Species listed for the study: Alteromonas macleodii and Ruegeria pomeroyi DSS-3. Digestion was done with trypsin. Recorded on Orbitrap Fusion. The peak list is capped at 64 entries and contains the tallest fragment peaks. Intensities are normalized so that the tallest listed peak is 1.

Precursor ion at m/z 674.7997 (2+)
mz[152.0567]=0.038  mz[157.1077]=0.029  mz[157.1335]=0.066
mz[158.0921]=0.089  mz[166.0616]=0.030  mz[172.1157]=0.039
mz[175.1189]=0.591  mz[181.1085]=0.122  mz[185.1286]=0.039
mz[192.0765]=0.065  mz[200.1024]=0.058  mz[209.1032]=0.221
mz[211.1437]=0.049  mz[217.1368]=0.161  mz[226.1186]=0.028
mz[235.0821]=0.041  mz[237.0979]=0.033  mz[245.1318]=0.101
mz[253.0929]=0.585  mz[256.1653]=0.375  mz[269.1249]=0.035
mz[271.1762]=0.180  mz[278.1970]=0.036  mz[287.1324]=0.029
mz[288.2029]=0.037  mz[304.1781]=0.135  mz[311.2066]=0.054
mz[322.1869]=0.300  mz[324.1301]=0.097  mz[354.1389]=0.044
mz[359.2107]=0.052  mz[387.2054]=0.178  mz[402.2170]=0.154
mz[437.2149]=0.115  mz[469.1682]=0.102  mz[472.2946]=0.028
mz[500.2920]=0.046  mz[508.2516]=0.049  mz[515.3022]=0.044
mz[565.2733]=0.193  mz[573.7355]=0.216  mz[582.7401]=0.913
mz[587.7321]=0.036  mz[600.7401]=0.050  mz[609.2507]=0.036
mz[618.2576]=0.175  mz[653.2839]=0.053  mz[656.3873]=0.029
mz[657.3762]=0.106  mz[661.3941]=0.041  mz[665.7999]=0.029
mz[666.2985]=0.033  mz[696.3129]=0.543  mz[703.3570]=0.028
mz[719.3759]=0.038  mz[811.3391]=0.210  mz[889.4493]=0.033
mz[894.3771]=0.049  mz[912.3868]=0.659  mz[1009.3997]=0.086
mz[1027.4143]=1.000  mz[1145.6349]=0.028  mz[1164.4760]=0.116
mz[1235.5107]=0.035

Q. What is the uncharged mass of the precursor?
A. M = (m/z − 1.00728) × 2 = 1347.585 Da.

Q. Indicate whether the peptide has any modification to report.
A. No.

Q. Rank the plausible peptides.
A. LAHDTDMGGFER [confident, 99%]

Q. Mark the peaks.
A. {"157.1077": "y1-H2O+", "157.1335": "a2+", "158.0921": "y1-NH3+", "175.1189": "y1+", "181.1085": "internal-AH-CO", "185.1286": "b2+", "209.1032": "internal-AH", "253.0929": "internal-HD", "287.1324": "y2-NH3+", "304.1781": "b3-H2O+", "322.1869": "b3+", "324.1301": "internal-AHD", "354.1389": "internal-HDT", "437.2149": "b4+", "469.1682": "internal-HDTD", "508.2516": "y4+", "565.2733": "y5+", "573.7355": "y10-H2O++", "582.7401": "y10++", "609.2507": "y11-H2O++", "618.2576": "y11++", "653.2839": "b6+", "665.7999": "precursor-H2O++", "666.2985": "precursor-H2O++ 13C", "696.3129": "y6+", "811.3391": "y7+", "894.3771": "y8-H2O+", "912.3868": "y8+", "1009.3997": "y9-H2O+", "1027.4143": "y9+", "1164.4760": "y10+", "1235.5107": "y11+"}